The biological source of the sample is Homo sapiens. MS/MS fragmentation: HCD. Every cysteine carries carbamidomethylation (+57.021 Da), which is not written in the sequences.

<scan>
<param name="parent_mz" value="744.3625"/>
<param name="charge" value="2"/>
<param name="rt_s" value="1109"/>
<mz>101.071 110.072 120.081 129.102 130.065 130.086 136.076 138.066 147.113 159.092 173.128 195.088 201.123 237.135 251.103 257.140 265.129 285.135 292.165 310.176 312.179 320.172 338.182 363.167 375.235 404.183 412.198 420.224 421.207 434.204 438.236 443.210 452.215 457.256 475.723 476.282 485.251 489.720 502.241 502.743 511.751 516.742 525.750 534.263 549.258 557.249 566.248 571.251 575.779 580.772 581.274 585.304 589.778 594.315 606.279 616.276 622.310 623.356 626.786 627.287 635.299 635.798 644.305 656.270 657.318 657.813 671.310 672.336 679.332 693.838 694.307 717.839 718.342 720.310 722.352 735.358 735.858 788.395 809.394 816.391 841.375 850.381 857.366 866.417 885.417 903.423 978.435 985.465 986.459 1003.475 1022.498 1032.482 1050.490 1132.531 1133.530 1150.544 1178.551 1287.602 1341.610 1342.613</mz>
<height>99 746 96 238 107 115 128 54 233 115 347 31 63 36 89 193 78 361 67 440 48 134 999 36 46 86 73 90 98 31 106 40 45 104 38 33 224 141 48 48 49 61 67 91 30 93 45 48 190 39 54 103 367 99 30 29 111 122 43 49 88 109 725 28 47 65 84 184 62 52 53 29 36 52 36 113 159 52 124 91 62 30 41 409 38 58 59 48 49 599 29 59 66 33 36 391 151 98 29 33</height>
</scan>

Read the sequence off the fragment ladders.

Precursor (2+) at m/z 744.3625: neutral mass 1486.710 Da.

In the y series, reading runs from the C-terminus and begins at water plus a proton (19.018):
y1 147.113: +128.095 = K
y2 310.176: +163.063 = Y
y3 438.236: +128.060 = Q
y4 585.304: +147.068 = F
y5 672.336: +87.032 = S
y6 809.394: +137.058 = H
y7 866.417: +57.023 = G
y8 1003.475: +137.058 = H
y9 1150.544: +147.069 = F
y10 1287.602: +137.058 = H
MH+ exceeds the last y ion by 200.12, corresponding to perhaps L/I + S, or T + V (order unknown)

Take a proton (1.007) as the start and read the b series from the N-terminus:
b2 201.123: +200.116 = perhaps L/I + S, or T + V (order unknown)
b3 338.182: +137.059 = H
b4 485.251: +147.069 = F
b5 622.310: +137.059 = H
b6 679.332: +57.022 = G
b7 816.391: +137.059 = H
b8 903.423: +87.032 = S
b9 1050.490: +147.067 = F
b10 1178.551: +128.061 = Q
b11 1341.610: +163.059 = Y
From: last b ion; to: whole peptide (MH+ - H2O); difference: 128.10 = K

Sequence with mass gaps: [200.116 Da]HFHGHSFQYK.

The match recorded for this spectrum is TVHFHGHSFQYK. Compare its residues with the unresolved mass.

200.116 = TV (calculated 200.116)
Total: 1486.711 Da calculated, 1486.710 Da from the precursor.

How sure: confident, 99%
Explained peaks: [(101.071, "immonium Q"), (110.072, "immonium H"), (120.081, "immonium F"), (129.102, "y1-H2O"), (130.086, "y1-NH3"), (136.076, "immonium Y"), (147.113, "y1"), (173.128, "a2"), (195.088, "internal HG"), (201.123, "b2"), (237.135, "internal VH"), (257.140, "internal HF-CO"), (285.135, "internal HF"), (292.165, "y2-H2O"), (310.176, "y2"), (320.172, "b3-H2O"), (338.182, "b3"), (363.167, "internal SFQ"), (420.224, "y3-H2O"), (421.207, "y3-NH3"), (438.236, "y3"), (443.210, "b8-H2O++"), (452.215, "b8++"), (457.256, "a4"), (485.251, "b4"), (502.241, "y8++"), (502.743, "y8++ isotope"), (516.742, "b9-H2O++"), (525.750, "b9++"), (575.779, "y9++"), (580.772, "b10-H2O++"), (581.274, "b10-H2O++ isotope"), (585.304, "y4"), (589.778, "b10++"), (594.315, "a5"), (622.310, "b5"), (635.299, "y10-H2O++"), (635.798, "y10-NH3++"), (644.305, "y10++"), (671.310, "b11++"), (672.336, "y5"), (679.332, "b6"), (693.838, "y11++"), (735.358, "prec-H2O++"), (735.858, "prec-H2O++ isotope"), (788.395, "a7"), (809.394, "y6"), (816.391, "b7"), (866.417, "y7"), (885.417, "b8-H2O"), (903.423, "b8"), (985.465, "y8-H2O"), (1003.475, "y8"), (1022.498, "a9"), (1032.482, "b9-H2O"), (1050.490, "b9"), (1132.531, "y9-H2O"), (1133.530, "y9-H2O isotope"), (1150.544, "y9"), (1178.551, "b10"), (1287.602, "y10"), (1341.610, "b11"), (1342.613, "b11 isotope")]